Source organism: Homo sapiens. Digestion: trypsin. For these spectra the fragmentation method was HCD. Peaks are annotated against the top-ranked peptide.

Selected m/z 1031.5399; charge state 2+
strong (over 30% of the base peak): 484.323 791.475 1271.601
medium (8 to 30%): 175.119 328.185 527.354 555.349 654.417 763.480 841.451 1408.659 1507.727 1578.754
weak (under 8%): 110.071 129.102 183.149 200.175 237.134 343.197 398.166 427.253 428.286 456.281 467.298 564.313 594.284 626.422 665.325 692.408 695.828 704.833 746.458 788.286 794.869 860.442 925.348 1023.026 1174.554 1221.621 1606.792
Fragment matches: 175.119 -> y(1) +R; 484.323 -> y(4) +PLV; 841.451 -> y(7) +QND; 1174.554 -> y(10) +SMD; 1271.601 -> y(11) +P; 1408.659 -> y(12) +H; 704.833 -> y(12)(2+); 1507.727 -> y(13) +V; 1606.792 -> y(14) +V; 860.442 -> y(15)(2+) +L; 343.197 -> b(3) +KVD; 456.281 -> b(4) +L; 555.349 -> b(5) +V; 654.417 -> b(6) +V; 791.475 -> b(7) +H; 1221.621 -> b(11); 1578.754 -> b(14) +QND; 467.298 -> y(4)-17; 695.828 -> y(12)-18(2+); 200.175 -> a(2); 428.286 -> a(4); 527.354 -> a(5); 626.422 -> a(6); 763.480 -> a(7); 1023.026 -> precursor-17(2+); 237.134 -> internal-VH; 328.185 -> internal-VDL; 427.253 -> internal-VDLV; 110.071 -> imm H
Plausible peptides:
  KVDLVVHPSMDQNDPLVR [0.99]
Modified residues: none; Monoisotopic mass: 2061.0677 Da; Precursor mass error: -1.2 ppm; Explained intensity: 91%; Bond coverage: 9 of 17; Species: Homo sapiens; Order not shown by the fragments: K1-D3, S9-D11, Q12-D14, P15-V17